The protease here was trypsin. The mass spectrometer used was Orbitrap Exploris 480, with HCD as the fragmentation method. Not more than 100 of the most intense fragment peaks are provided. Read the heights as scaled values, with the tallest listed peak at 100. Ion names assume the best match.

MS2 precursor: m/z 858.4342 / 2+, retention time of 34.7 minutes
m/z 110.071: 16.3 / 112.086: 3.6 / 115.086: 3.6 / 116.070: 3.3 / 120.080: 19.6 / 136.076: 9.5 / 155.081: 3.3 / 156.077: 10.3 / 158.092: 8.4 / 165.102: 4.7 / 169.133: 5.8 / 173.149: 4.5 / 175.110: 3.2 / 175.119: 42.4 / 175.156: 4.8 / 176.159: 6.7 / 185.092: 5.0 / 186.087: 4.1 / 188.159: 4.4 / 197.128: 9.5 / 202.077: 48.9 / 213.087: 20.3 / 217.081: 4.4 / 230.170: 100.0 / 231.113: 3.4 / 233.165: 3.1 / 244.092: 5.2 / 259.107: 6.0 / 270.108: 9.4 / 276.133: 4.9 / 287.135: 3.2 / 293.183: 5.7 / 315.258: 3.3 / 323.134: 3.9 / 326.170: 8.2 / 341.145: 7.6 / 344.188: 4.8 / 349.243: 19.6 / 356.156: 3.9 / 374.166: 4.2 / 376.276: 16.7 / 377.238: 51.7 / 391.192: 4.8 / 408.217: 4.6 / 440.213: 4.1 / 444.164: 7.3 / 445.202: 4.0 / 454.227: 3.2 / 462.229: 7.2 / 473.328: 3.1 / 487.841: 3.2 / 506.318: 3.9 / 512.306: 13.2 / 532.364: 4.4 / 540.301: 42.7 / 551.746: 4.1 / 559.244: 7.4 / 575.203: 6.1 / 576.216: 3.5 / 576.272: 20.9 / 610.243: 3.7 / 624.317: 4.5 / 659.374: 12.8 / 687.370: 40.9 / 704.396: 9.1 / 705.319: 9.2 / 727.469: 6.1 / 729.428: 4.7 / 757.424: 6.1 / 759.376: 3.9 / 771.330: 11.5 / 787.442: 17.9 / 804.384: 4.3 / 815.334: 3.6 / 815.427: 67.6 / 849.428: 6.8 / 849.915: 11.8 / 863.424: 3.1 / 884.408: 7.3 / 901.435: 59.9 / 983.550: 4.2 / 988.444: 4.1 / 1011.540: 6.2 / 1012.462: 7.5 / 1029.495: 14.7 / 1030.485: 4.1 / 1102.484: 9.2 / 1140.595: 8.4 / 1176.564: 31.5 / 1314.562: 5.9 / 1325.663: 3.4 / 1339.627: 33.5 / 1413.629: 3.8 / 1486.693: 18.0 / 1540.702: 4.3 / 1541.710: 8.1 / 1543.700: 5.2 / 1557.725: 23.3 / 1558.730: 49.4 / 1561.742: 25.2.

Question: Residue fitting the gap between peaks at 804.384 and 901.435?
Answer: For a gap of 97.051, the match is proline (P), with residue mass 97.053.

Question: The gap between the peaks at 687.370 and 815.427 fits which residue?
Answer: Subtraction gives 128.057, which matches the residue mass of glutamine (Q) (128.059).

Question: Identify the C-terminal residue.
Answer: R, arginine.

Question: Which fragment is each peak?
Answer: 230.170 intact tag, 815.427 b4, 901.435 y8, 377.238 b1, 540.301 b2, 175.119 y1, 687.370 b3, 1339.627 y11, 1176.564 y10, 576.272 y5, 120.080 imm F, 349.243 a1, 1029.495 y9, 512.306 a2, 659.374 a3, 849.915 p-17^2, 197.128 int(PV), 136.076 imm Y, 705.319 y6, 158.092 y1-17, 1140.595 b7, 326.170 int(PVE), 1012.462 y9-17, 559.244 y5-17, 884.408 y8-17, 462.229 y4, 849.428 p-18^2, 1011.540 b6, 169.133 int(PV-28), 244.092 int(EN), 276.133 int(FQ), 391.192 y3, 217.081 int(SE), 804.384 y7, 374.166 y3-17, 983.550 a6, 186.087 int(NA), 440.213 int(PVEN), 445.202 y4-17, 112.086 imm R-17, 1325.663 b9, 287.135 y2-17, 454.227 int(QPVE)

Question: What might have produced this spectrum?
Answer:
  (tmt)-FYFQPVENASER (99%)

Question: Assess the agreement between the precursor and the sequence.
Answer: Referenced to the computed m/z of 858.4332, the error is +1.2 ppm.

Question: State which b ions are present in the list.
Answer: b1, b2, b3, b4, b6, b7 and b9.